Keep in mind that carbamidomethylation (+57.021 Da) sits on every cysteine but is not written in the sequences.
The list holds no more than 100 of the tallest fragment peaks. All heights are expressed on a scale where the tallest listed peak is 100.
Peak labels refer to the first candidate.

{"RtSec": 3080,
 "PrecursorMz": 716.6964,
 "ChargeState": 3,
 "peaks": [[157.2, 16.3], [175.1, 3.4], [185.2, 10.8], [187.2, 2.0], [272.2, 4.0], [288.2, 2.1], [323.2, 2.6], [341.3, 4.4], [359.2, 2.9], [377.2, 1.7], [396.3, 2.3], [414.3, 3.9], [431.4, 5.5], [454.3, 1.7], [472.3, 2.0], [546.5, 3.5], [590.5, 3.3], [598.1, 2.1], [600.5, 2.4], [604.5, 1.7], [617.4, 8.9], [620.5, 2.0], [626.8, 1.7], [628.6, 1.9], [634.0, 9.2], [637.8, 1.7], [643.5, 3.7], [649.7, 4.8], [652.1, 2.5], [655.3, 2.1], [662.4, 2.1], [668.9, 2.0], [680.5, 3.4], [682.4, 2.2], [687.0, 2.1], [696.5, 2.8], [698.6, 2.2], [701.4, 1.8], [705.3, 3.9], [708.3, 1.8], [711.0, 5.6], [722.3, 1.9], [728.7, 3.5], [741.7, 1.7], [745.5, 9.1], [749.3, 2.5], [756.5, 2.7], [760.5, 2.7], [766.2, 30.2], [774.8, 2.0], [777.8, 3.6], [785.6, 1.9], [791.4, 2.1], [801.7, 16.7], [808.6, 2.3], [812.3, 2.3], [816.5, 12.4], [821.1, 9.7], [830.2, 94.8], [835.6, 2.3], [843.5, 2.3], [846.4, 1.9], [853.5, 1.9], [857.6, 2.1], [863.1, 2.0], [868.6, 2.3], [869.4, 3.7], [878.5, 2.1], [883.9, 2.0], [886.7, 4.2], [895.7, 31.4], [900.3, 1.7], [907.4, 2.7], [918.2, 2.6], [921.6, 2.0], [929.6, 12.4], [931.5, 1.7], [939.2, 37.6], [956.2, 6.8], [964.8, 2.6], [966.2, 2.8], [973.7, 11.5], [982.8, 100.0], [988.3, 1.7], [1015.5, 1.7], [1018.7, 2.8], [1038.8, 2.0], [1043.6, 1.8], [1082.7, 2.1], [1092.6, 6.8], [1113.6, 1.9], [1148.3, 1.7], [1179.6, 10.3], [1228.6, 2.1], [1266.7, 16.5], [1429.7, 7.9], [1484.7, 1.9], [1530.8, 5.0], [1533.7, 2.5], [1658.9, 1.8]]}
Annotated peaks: {"175.1": "y1", "431.4": "y3", "546.5": "y4", "617.4": "y5", "745.5": "y6", "816.5": "y7", "929.6": "y8", "1092.6": "y9", "1179.6": "y10", "1266.7": "y11", "634.0": "y11²⁺", "1429.7": "y12", "1530.8": "y13", "766.2": "y13²⁺", "801.7": "y14²⁺", "1658.9": "y15", "830.2": "y15²⁺", "895.7": "y16²⁺", "939.2": "y17²⁺", "982.8": "y18²⁺", "185.2": "b2", "272.2": "b3", "359.2": "b4", "414.3": "y3-NH3", "821.1": "y15-H2O²⁺", "973.7": "y18-H2O²⁺", "341.3": "b4-H2O", "157.2": "a2 or y1-H2O"}
Putative peptide: ALSSMGATYSSYLAKADQKR
Assignment confidence: very high
PTMs: none | Formula: C92H150N26O31S | Theoretical neutral mass: 2147.0681 Da | Explained intensity: 74% | Bonds covered: 17 of 19 | From protein: Troponin T, fast skeletal muscle (TNNT3, A0ABM5FL80) | Location: 129-148 | Measured neutral mass: 2147.067 Da

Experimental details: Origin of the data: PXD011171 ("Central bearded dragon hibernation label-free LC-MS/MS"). Sample species: Pogona vitticeps. Tissue homogenized in RIPA buffer with protease inhibitors, trypsin digestion, nanoLC C18 60 min gradient, Orbitrap Fusion Lumos positive DDA, HCD with ion-trap MS2, label-free quantification, Mascot search. The digest was prepared with trypsin. Acquisition instrument: Orbitrap Fusion Lumos. MS2 resolution: low (0.5 m/z tolerance).